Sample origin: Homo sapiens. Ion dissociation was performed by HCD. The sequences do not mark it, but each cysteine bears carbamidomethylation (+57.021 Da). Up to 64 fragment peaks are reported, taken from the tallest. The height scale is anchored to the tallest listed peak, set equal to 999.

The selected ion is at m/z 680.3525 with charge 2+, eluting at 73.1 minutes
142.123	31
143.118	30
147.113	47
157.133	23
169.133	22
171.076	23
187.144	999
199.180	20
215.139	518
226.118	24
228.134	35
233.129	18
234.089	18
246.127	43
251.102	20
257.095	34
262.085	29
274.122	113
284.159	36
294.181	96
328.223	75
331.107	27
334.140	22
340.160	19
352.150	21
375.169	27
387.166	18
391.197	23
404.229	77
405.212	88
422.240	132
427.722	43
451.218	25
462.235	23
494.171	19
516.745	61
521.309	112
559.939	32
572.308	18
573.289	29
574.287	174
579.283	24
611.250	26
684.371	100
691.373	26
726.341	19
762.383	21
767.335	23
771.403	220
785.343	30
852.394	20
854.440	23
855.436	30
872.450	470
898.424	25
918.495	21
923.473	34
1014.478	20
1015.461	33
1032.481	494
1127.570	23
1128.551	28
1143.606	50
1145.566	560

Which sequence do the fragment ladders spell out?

The precursor, m/z 680.3525 with charge state 2+, has neutral mass 1358.690 Da.

We read the y series from the C-terminus, starting from water plus a proton (19.018):
y1 147.113: +128.095 = K
y2 294.181: +147.068 = F
y3 422.240: +128.059 = Q
y4 521.309: +99.069 = V
y5 684.371: +163.062 = Y
y6 771.403: +87.032 = S
y7 872.450: +101.047 = T
y8 1032.481: +160.031 = C(+57.02)
y9 1145.566: +113.085 = L/I
Mass difference, last y ion to MH+: 214.13 = a gap, perhaps L/I + T

b ions, from the N-terminus, starting at a proton (1.007):
b2 215.139: +214.132 = a gap, perhaps L/I + T
b3 328.223: +113.084 = L/I

That gives <214.132>LCTSYVQFK; these steps do not settle the rest. L = Leu or Ile.

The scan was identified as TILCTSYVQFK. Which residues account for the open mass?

214.132: TI, 214.132 by calculation
Peptide mass: 1358.690 Da (calculated).

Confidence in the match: 99%
Ions assigned: 147.113 [y1], 187.144 [a2], 215.139 [b2], 228.134 [internal VQ], 234.089 [internal CT-CO], 246.127 [internal LC-CO], 251.102 [internal SY], 262.085 [internal CT], 274.122 [internal LC], 294.181 [y2], 328.223 [b3], 334.140 [internal TSY-H2O], 352.150 [internal TSY], 375.169 [internal LCT], 391.197 [internal YVQ], 404.229 [y3-H2O], 405.212 [y3-NH3], 422.240 [y3], 427.722 [y7-H2O++], 451.218 [internal TSYV], 516.745 [y8++], 521.309 [y4], 573.289 [y9++], 684.371 [y5], 771.403 [y6], 854.440 [y7-H2O], 872.450 [y7], 1014.478 [y8-H2O], 1015.461 [y8-NH3], 1032.481 [y8], 1145.566 [y9]